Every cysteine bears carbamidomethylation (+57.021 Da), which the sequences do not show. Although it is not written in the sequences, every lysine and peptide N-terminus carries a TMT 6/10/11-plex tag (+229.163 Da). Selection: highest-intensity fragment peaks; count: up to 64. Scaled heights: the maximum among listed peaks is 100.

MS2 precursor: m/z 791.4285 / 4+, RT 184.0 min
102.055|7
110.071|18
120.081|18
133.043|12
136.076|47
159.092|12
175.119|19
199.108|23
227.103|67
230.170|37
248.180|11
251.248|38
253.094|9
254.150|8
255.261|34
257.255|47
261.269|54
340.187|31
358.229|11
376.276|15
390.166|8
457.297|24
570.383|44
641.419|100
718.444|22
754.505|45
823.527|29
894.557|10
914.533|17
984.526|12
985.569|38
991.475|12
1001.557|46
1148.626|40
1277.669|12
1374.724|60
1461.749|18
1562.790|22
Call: QVIALCAYPELLTSPEFPADAKDR - very high
Modifications: only the fixed ones | Elemental formula: C137[13C]8H230N32[15N]2O42S | Calculated mass: 3161.6837 Da | Precursor error: +0.4 ppm | Bonds covered: 15 of 23 | Source protein: alanine transaminase (MGAL_10B047857, A0A8B6EIW3) | Protein positions: 82-105 | Order not fixed by the main ion series: P9-E10, S14-P15, E16-F17, P18-D20, A21-D23
Peak annotations:
m/z 102.055: imm(E)
m/z 120.081: imm(F)
m/z 133.043: imm(C(cam))
m/z 136.076: imm(Y)
m/z 175.119: y1
m/z 199.108: int. PE-CO
m/z 227.103: int. PE
m/z 230.170: cleaved tag
m/z 340.187: int. PEL
m/z 358.229: b1
m/z 390.166: int. YPE
m/z 457.297: b2
m/z 570.383: b3
m/z 641.419: b4
m/z 718.444: y4
m/z 754.505: b5
m/z 914.533: b6
m/z 984.526: y7-NH3
m/z 985.569: b7
m/z 1001.557: y7
m/z 1148.626: b8
m/z 1277.669: y9
m/z 1374.724: b10
m/z 1461.749: y11
m/z 1562.790: y12

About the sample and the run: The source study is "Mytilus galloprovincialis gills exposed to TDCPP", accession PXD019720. Organism of origin: Mytilus galloprovincialis. Recorded for this sample: run type: fraction series; material: gills; mixed conditions: control, solvent control (acetone) and TDCPP 10 µg/L at 7 and 28 days; extract: high pH reversed-phase peptide fraction; fraction: fraction 5. The digestion used trypsin. Which instrument? LTQ Orbitrap Elite.